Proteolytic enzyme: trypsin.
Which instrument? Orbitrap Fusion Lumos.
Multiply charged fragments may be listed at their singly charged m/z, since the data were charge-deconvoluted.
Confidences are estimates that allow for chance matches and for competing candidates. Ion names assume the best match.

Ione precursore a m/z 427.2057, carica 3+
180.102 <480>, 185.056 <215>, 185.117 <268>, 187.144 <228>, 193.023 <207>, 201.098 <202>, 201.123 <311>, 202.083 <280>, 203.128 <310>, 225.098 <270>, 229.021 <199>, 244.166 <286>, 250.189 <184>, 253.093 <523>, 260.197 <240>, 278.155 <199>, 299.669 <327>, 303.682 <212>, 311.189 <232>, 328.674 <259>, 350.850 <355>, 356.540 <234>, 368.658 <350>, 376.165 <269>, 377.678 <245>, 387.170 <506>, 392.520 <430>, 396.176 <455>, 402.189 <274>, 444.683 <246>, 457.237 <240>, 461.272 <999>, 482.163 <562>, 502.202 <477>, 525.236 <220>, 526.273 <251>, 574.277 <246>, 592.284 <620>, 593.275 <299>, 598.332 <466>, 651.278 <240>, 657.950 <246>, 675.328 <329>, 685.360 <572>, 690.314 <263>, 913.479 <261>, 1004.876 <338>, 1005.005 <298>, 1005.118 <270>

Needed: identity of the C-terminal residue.
K (lysine).

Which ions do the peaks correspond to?
260.197 = y2, 461.272 = y4, 598.332 = y5, 299.669 = y5^2, 685.360 = y6, 913.479 = y8, 457.237 = y8^2, 350.850 = y9^3, 482.163 = b4, 574.277 = y10-H2O^2, 444.683 = b8-H2O^2, 502.202 = b9-NH3^2, 202.083 = a2

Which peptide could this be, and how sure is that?
NDHDLSHSNLK (high, 99%)